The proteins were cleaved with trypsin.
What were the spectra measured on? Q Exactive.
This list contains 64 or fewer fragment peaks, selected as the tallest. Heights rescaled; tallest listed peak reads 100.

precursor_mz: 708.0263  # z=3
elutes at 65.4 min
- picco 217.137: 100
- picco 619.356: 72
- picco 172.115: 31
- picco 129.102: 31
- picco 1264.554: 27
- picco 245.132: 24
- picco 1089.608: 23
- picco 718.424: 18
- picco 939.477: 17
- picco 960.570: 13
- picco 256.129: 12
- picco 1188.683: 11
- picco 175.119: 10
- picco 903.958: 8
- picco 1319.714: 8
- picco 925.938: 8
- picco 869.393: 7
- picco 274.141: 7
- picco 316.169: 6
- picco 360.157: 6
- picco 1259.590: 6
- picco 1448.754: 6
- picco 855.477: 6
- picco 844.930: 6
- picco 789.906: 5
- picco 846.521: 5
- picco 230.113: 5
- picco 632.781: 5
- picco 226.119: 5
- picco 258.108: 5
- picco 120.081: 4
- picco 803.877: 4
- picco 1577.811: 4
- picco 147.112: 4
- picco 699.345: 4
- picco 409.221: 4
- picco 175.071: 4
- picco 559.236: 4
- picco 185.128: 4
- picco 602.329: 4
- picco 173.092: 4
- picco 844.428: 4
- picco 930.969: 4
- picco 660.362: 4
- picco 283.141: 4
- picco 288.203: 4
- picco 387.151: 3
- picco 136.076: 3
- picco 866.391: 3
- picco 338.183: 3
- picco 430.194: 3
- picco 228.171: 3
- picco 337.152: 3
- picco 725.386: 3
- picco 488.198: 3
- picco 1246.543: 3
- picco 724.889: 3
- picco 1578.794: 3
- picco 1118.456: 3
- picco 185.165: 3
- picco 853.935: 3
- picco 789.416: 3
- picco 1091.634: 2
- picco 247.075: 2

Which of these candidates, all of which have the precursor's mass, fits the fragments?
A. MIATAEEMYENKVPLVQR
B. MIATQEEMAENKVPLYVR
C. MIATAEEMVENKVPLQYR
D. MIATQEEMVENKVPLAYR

(D)

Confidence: confident, 99%
Fragment annotation:
| m/z | ion |
|---|---|
| 217.137 | a(2) |
| 619.356 | y(5) |
| 245.132 | b(2) |
| 1089.608 | y(9) |
| 718.424 | y(6) |
| 939.477 | y(16)(2+) |
| 960.570 | y(8) |
| 1188.683 | y(10) |
| 175.119 | y(1) |
| 903.958 | y(15)(2+) |
| 1319.714 | y(11) |
| 316.169 | b(3) |
| 360.157 | int. EMV |
| 1448.754 | y(12) |
| 844.930 | y(14)-H2O(2+) M+1 |
| 846.521 | y(7) |
| 230.113 | int. TQ |
| 258.108 | int. QE |
| 1577.811 | y(13) |
| 409.221 | y(3) |
| 185.128 | int. IA |
| 602.329 | y(5)-NH3 |
| 173.092 | int. AT |
| 844.428 | y(14)-H2O(2+) |
| 930.969 | y(16)-NH3(2+) |
| 660.362 | y(11)(2+) |
| 387.151 | int. QEE |
| 136.076 | imm(Y) |
| 338.183 | y(2) |
| 430.194 | int. ATQE |
| 228.171 | int. KV |
| 725.386 | y(12)(2+) M+1 |
| 488.198 | int. TQEE |
| 724.889 | y(12)(2+) |